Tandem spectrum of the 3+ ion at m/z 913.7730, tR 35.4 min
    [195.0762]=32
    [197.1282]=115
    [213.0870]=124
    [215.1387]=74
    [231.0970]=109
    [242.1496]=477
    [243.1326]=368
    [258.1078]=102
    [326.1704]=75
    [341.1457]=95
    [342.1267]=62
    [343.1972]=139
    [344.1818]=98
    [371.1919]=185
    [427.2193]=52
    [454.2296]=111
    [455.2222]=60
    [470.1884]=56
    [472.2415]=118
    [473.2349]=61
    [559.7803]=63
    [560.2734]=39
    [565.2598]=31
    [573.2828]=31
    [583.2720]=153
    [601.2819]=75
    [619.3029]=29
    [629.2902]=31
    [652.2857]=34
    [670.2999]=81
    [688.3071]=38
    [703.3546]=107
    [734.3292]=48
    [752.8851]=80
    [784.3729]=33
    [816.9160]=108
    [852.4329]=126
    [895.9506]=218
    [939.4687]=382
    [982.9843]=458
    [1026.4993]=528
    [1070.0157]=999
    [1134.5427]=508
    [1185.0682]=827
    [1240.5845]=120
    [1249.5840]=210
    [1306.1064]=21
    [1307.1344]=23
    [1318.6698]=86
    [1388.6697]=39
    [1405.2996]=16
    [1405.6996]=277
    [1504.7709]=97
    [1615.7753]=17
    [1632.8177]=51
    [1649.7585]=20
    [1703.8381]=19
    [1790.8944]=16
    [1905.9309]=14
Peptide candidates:
  GALETESSSSSAQVSTVGQASREQQSK, probability 0.99
Elemental formula: C108H183N35O48
Calculated mass: 2738.2955 Da
Backbone bonds with an ion: 15 of 26
From protein: Trinucleotide repeat-containing gene 6B protein (Tnrc6b, Q8BKI2)
Species: Mus musculus
Neutral mass: 2738.297 Da
Order not fixed by the main ion series: G1-L3, T16-V17, G18-R22, E23-K27
Fragment ions:
y5 619.3029
y10^2+ 559.7803
y12 1318.6698
y13 1405.6996
y13^2+ 703.3546
y14 1504.7709
y14^2+ 752.8851
y15 1632.8177
y15^2+ 816.9160
y16^2+ 852.4329
y17 1790.8944
y17^2+ 895.9506
y18^2+ 939.4687
y19^2+ 982.9843
y20^2+ 1026.4993
y21^2+ 1070.0157
y22^2+ 1134.5427
y23^2+ 1185.0682
y24^2+ 1249.5840
b3 242.1496
b4 371.1919
b5 472.2415
b6 601.2819
b7 688.3071
y4-NH3 473.2349
y13-NH3 1388.6697
y24-H2O^2+ 1240.5845
b5-H2O 454.2296
b6-H2O 583.2720
b7-H2O 670.2999
a4 343.1972
a6 573.2828
int. ET-H2O 213.0870
int. LE-CO 215.1387
int. ET 231.0970
int. LE 243.1326
int. EQ 258.1078
int. LET-H2O 326.1704
int. LET 344.1818

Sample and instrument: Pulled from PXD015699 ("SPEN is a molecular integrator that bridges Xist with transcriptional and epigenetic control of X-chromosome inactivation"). Sample species: Mus musculus. The sample: material: nuclear extract; extract: GFP-trap immunoprecipitate. Protease used: trypsin. Instrument and fragmentation method: Q Exactive HF-X, HCD.